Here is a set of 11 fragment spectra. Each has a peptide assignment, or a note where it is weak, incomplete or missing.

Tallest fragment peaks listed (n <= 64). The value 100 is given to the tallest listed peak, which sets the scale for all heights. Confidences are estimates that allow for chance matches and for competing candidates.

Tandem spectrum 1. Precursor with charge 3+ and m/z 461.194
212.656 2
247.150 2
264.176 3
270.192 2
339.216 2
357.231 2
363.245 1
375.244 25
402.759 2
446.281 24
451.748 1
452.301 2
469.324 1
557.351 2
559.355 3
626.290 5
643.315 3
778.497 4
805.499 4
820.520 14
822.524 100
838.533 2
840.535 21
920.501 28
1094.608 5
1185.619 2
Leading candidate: RIS[Phospho]IC[Carbamidomethyl]SS[Phospho]DKR - 35%; alternatively RISIC[Carbamidomethyl]S[Phospho]S[Phospho]DKR - 30%; alternatively RIS[Phospho]IC[Carbamidomethyl]S[Phospho]SDKR - 20%
The doubt is over which residue is modified.
Organism: Homo sapiens
Annotated peaks for the leading candidate:
b2: 270.192
b3-H3PO4: 339.216
b4-H3PO4: 452.301

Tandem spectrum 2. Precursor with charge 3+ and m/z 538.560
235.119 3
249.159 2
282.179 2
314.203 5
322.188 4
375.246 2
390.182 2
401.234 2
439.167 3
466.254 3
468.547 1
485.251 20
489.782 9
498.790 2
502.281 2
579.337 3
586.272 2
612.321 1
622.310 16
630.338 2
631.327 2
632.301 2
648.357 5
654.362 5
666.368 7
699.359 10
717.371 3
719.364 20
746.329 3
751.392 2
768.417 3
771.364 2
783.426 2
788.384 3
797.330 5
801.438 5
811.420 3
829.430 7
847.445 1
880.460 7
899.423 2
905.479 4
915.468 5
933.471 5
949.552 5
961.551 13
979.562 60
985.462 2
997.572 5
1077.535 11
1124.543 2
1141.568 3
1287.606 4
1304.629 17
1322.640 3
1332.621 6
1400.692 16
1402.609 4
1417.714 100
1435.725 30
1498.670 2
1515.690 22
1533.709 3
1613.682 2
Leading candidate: IYRS[Phospho]QS[Phospho]PHYFR - 98%
Elemental formula: C67H98N20O23P2
Calculated monoisotopic mass: 1612.6589 Da
Organism: Homo sapiens
Annotated peaks:
a2: 249.159
y2: 322.188
y3: 485.251
b4-H3PO4: 502.281
y4: 622.310
b5-H3PO4: 630.338
y5: 719.364
y6-H3PO4: 788.384
b6-H3PO4: 797.330
y10-H3PO4: 1402.609

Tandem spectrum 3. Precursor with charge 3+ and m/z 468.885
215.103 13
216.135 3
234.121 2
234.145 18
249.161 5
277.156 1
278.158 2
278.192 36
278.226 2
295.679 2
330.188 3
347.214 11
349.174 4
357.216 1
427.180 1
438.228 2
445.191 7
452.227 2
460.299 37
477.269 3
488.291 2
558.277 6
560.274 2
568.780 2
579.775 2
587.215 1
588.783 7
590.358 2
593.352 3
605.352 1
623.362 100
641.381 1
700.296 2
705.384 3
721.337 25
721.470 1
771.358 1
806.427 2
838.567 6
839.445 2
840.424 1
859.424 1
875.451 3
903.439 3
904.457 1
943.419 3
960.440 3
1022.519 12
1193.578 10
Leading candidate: IGNFS[Phospho]TDIKDSK - 98%
Elemental formula: C57H94N15O24P
Calculated monoisotopic mass: 1403.6334 Da
Organism: Homo sapiens
Annotated peaks:
y2-H2O: 216.135
y2: 234.145
y5++: 295.679
y3: 349.174
y8-H3PO4++: 438.228
y4: 477.269
y10-H3PO4++: 568.780
y5: 590.358
y6: 705.384
y7: 806.427
y8-H3PO4: 875.451
y9-H3PO4: 1022.519
y11-H3PO4: 1193.578

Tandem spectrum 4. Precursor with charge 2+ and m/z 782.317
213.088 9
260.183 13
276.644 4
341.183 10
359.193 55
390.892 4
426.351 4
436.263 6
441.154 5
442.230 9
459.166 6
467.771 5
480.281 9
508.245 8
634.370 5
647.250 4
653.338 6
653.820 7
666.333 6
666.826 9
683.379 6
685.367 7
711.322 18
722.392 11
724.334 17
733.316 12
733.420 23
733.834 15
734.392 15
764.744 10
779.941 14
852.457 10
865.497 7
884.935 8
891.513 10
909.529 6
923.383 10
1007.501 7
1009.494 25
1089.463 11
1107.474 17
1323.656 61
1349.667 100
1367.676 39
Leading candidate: SGMNS[Phospho]PLRTT[Phospho]PDK - 60%; alternatively S[Phospho]GMNSPLRTT[Phospho]PDK - 25%
The doubt is over which residue is modified.
Organism: Homo sapiens
Annotated peaks for the leading candidate:
y3-H2O: 341.183
y3: 359.193
y4-H3PO4: 442.230
b5-H3PO4: 459.166
p-H3PO4++: 733.316
y8-H3PO4: 909.529
b8: 923.383
y8: 1007.501
b10-H3PO4: 1107.474

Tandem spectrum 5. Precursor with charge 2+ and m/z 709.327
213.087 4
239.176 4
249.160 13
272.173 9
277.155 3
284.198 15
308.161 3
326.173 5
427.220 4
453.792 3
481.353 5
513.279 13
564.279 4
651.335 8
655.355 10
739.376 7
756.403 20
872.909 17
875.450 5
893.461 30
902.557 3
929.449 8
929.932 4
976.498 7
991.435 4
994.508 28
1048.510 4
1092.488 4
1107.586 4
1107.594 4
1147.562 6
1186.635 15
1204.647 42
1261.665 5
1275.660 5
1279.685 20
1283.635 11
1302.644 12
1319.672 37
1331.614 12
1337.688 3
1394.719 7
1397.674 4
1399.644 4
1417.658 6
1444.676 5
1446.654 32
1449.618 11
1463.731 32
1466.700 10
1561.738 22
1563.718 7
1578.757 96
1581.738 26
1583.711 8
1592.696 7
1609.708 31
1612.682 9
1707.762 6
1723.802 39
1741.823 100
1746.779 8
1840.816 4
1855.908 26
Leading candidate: DPLTHTS[Phospho]NSLPR - 55%; alternatively DPLTHT[Phospho]SNSLPR - 30%; alternatively DPLTHTSNS[Phospho]LPR - 15%
The doubt is over which residue is modified.
Organism: Homo sapiens
Annotated peaks for the leading candidate:
b2: 213.087
y2: 272.173
b3-H2O: 308.161
b3: 326.173
b4: 427.220
b5: 564.279
y6-H3PO4: 655.355
y7-H3PO4: 756.403
y8-H3PO4: 893.461
y8: 991.435
y9-H3PO4: 994.508
b10-H3PO4: 1048.510
y9: 1092.488
y10-H3PO4: 1107.594
y11-H3PO4: 1204.647
p: 1417.658

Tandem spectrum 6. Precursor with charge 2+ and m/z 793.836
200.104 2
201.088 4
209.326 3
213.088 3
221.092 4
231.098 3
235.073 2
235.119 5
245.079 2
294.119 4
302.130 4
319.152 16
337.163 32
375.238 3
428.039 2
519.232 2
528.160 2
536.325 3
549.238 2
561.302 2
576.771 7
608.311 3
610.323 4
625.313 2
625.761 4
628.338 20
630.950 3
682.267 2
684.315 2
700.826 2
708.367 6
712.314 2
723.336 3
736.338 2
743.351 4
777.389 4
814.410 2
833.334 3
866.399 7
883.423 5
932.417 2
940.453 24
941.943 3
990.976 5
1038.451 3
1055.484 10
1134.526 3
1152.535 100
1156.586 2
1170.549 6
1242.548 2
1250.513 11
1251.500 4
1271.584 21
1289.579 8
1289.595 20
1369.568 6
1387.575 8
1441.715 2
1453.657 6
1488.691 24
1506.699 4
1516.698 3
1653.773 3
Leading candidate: AQHPDYS[Phospho]FGELSR - 99%
Elemental formula: C66H96N19O25P
Calculated monoisotopic mass: 1585.6562 Da
Organism: Homo sapiens
Annotated peaks:
b2: 200.104
PD internal: 213.088
HP internal: 235.119
b3-H2O: 319.152
b3: 337.163
y3: 375.238
b5: 549.238
y5: 561.302
y10-H3PO4++: 576.771
y10++: 625.761
a6: 684.315
y6: 708.367
b6: 712.314
y7-H3PO4: 777.389
y8-H3PO4: 940.453
y9-H3PO4: 1055.484
y10-H3PO4: 1152.535
y10: 1250.513
y11-H3PO4: 1289.595
y11-H2O: 1369.568
y11: 1387.575

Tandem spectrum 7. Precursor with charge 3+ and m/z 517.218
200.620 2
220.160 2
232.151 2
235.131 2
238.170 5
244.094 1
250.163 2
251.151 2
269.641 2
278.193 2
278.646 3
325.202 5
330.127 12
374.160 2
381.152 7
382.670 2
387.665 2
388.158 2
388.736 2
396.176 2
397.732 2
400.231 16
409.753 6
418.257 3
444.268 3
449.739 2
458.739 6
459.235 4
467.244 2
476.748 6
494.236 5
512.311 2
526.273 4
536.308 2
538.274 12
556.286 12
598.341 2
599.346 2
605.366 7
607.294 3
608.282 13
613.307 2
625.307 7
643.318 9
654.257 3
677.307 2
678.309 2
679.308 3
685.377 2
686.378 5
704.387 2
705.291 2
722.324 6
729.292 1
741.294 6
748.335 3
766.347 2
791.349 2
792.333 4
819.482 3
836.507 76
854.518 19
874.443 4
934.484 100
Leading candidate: DQHLNNSSSS[Phospho]PQR - 95%
Elemental formula: C57H93N22O27P
Calculated monoisotopic mass: 1548.6318 Da
Organism: Homo sapiens
Annotated peaks:
y3++: 200.620
y4-H3PO4++: 235.131
b2: 244.094
y5-H3PO4++: 278.646
b3: 381.152
b7-H2O++: 396.176
y3: 400.231
b4: 494.236
y5-H3PO4: 556.286
b5: 608.282
y6-H3PO4: 643.318
y5: 654.257
b6-NH3: 705.291
b6: 722.324
y6: 741.294
b7-H2O: 791.349
b7-NH3: 792.333

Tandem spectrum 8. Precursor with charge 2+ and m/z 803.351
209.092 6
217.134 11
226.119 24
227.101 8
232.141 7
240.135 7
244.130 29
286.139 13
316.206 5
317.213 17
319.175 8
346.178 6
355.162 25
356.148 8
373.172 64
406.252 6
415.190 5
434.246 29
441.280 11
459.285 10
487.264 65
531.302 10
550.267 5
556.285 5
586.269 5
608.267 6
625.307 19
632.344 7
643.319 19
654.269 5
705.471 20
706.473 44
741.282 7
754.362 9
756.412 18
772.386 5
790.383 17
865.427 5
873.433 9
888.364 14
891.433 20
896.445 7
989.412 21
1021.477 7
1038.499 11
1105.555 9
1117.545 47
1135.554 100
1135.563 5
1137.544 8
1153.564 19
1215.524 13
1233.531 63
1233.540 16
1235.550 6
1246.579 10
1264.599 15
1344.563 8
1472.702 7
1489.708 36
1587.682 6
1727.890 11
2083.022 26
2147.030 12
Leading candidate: DKEPFTFSS[Phospho]PASGR - 98%
Elemental formula: C67H101N18O26P
Calculated monoisotopic mass: 1604.6872 Da
Organism: Homo sapiens
Annotated peaks:
b2-H2O: 226.119
b2-NH3: 227.101
y2: 232.141
b2: 244.130
y3: 319.175
PFT internal: 346.178
b3-H2O: 355.162
b3-NH3: 356.148
b3: 373.172
y5: 487.264
y6-H3PO4: 556.285
y11-H2O++: 608.267
y7-H3PO4: 643.319
p-H3PO4++: 754.362
y8-H3PO4: 790.383
y8: 888.364
y9-H3PO4: 891.433
y9: 989.412
y10-H3PO4: 1038.499
y11-H3PO4: 1135.554
y11-H2O: 1215.524
y11: 1233.531
y12-H3PO4: 1264.599
y12-H2O: 1344.563

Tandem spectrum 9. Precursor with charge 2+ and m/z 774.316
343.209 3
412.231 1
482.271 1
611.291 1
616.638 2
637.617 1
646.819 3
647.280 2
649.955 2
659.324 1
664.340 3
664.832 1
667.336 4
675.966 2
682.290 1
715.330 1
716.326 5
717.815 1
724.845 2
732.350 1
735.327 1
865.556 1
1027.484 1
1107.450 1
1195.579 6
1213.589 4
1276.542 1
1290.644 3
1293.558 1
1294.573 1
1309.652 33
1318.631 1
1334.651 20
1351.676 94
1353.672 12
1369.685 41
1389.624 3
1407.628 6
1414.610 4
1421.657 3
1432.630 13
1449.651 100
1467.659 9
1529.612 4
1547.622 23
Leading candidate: RGGSGYHS[Phospho]RS[Phospho]PAR - 85%
Elemental formula: C56H92N24O24P2
Calculated monoisotopic mass: 1546.6192 Da
Organism: Homo sapiens
Annotated peaks:
y3: 343.209
y4-H3PO4: 412.231
y12-H3PO4++: 647.280
b7: 715.330
y6-H3PO4: 735.327
b10-H3PO4: 1107.450
y12-H3PO4: 1293.558
p: 1547.622

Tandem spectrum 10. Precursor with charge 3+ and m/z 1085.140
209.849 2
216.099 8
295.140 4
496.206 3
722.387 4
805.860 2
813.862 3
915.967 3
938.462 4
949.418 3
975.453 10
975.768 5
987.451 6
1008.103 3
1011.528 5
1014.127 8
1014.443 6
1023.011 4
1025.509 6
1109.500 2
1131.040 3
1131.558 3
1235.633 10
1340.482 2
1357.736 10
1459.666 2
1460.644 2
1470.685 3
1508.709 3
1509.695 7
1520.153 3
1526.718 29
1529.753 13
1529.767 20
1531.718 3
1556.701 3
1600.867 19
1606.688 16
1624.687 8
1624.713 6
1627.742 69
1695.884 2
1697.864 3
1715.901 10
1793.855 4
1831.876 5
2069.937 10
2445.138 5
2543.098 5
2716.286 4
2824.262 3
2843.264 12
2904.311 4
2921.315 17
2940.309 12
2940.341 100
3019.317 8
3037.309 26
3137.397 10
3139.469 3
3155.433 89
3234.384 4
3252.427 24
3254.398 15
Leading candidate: SQPPGEDS[Phospho]DTDVDDDSRPPGRPAEVHLER - 85%; alternatively SQPPGEDSDT[Phospho]DVDDDSRPPGRPAEVHLER - 5%
The doubt is over which residue is modified.
Elemental formula: C129H202N41O56P
Calculated monoisotopic mass: 3252.3957 Da
Organism: Homo sapiens
Annotated peaks for the leading candidate:
b2: 216.099
b3-H2O: 295.140
PPGED internal: 496.206
y16++: 915.967
y18++: 1023.011
y20++: 1131.040
y12: 1357.736
y27-H3PO4++: 1470.685
y14: 1600.867
y15-H2O: 1697.864
y15: 1715.901
y22-H3PO4: 2445.138
y22: 2543.098
y26-H3PO4: 2843.264
y27-H3PO4: 2940.341

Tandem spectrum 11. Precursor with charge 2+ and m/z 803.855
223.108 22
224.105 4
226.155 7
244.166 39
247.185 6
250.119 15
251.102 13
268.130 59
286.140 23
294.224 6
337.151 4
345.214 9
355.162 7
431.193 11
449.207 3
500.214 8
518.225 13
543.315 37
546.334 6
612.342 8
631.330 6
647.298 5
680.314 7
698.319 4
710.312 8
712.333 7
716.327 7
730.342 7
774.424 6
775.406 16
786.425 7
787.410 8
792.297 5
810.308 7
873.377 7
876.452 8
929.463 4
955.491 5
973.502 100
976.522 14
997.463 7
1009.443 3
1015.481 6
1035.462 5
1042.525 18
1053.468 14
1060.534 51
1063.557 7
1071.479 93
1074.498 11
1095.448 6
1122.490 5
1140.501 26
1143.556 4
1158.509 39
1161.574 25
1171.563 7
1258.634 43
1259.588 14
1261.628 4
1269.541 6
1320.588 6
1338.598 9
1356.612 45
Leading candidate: YSPTSPTYS[Phospho]PTTPK - 99%
Elemental formula: C69H104N15O27P
Calculated monoisotopic mass: 1605.6964 Da
Organism: Homo sapiens
Annotated peaks:
a2: 223.108
y2-H2O: 226.155
y2: 244.166
b2: 251.102
SPT-H2O internal: 268.130
SPT internal: 286.140
y3: 345.214
b4-H2O: 431.193
b4: 449.207
b5-H2O: 518.225
y5: 543.315
y6-H3PO4: 612.342
y6: 710.312
b7-H2O: 716.327
y7-H3PO4: 775.406
y7: 873.377
y8-H3PO4: 876.452
y9-H3PO4: 973.502
y9-H2O: 1053.468
y10-H3PO4: 1060.534
y9: 1071.479
y10-H2O: 1140.501
y10: 1158.509
y11-H3PO4: 1161.574
y12-H3PO4: 1258.634
y12-H2O: 1338.598
y12: 1356.612

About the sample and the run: The biological source of the sample is Homo sapiens. The study asks why CD22BBz CAR T-cells respond poorly to antigen-low leukemia, using SILAC phosphoproteomics. CD22BBz CAR Jurkat cells were co-incubated for 15 minutes with NALM6 cells expressing wild-type or low CD22. Heavy and light CAR-Jurkat cells were mixed per replicate, with label-flip in two of four replicates. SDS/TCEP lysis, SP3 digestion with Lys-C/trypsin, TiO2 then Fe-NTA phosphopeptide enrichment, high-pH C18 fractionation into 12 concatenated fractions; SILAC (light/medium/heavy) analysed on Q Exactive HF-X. The protease used was trypsin. These spectra were measured on Q Exactive HF-X. Processing: isotope clusters collapsed and converted to charge 1; other peaks left as measured.